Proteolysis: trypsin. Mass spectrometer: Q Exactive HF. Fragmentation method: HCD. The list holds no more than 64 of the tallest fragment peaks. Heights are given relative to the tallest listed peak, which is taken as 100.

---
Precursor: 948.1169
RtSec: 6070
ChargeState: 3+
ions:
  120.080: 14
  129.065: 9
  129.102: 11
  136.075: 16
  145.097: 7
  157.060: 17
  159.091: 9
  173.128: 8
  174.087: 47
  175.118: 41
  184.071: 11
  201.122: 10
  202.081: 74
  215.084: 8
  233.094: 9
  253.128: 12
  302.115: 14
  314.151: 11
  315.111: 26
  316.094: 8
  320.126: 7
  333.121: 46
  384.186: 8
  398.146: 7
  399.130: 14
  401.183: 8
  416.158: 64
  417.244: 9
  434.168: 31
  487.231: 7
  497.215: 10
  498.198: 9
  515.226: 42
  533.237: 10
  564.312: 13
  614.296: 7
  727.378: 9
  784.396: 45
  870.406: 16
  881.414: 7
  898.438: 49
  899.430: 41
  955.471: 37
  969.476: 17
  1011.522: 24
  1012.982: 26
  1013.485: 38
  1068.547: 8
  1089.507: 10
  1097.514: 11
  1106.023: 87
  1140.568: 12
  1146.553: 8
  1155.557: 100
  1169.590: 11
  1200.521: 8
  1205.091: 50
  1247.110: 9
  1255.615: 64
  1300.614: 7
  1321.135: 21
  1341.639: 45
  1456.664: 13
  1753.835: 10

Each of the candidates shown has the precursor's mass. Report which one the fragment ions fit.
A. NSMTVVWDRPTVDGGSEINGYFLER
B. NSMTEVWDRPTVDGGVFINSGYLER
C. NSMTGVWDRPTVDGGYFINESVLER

Chosen: A (NSMTVVWDRPTVDGGSEINGYFLER).

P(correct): 0.99
Labelled peaks:
* 175.12 = y1
* 417.24 = y3
* 564.31 = y4
* 727.38 = y5
* 784.40 = y6
* 898.44 = y7
* 1011.52 = y8
* 1140.57 = y9
* 614.30 = y10++
* 1341.64 = y12
* 1456.66 = y13
* 1753.84 = y16
* 955.47 = y17++
* 1012.98 = y18++
* 1106.02 = y19++
* 1155.56 = y20++
* 1205.09 = y21++
* 1255.62 = y22++
* 1321.14 = y23++
* 202.08 = b2
* 333.12 = b3
* 434.17 = b4
* 533.24 = b5
* 1089.51 = b9
* 384.19 = y6-NH3++
* 881.41 = y7-NH3
* 1097.51 = y19-NH3++
* 1146.55 = y20-H2O++
* 1247.11 = y22-NH3++
* 184.07 = b2-H2O
* 315.11 = b3-H2O
* 316.09 = b3-NH3
* 416.16 = b4-H2O
* 515.23 = b5-H2O
* 174.09 = a2
* 173.13 = internal TV-CO
* 201.12 = internal TV
* 215.08 = internal MT-H2O
* 233.09 = internal MT
* 302.12 = internal WD
* 320.13 = internal SMT
* 401.18 = internal VWD
* 120.08 = imm F
* 136.08 = imm Y
* 159.09 = imm W
* 1013.49 = y18++ isotope